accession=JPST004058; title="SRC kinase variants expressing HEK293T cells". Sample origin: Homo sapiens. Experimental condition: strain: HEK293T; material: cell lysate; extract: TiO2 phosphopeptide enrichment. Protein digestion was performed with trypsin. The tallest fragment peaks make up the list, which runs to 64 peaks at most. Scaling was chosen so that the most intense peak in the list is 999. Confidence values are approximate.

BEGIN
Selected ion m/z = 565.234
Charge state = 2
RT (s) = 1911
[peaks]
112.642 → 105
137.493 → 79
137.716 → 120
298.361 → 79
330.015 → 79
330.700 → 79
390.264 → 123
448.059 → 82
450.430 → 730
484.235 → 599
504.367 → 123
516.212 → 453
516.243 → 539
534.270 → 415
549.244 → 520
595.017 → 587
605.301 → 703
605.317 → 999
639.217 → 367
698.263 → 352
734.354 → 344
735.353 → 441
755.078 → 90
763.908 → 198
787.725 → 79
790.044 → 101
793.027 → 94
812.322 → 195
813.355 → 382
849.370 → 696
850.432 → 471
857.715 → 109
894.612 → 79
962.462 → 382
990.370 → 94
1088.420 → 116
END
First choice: S[+79.9663]LDEAIDMR
Posterior probability: 99%
Mods: phosphorylation on S1 | Chemical formula: C42H73N12O20PS | Theoretical neutral mass: 1128.4522 Da | Intensity explained: 28% | Source protein: E3 ubiquitin-protein ligase MSL2 (MSL2, Q9HCI7) | Residues: 566-574 | Organism: Homo sapiens | Measured neutral mass: 1128.453 Da
Peak identities: 605.301 (y5); 849.370 (y7); 516.243 (prec-H3PO4 2+); 534.270 (y4); 962.462 (y8); 734.354 (y6)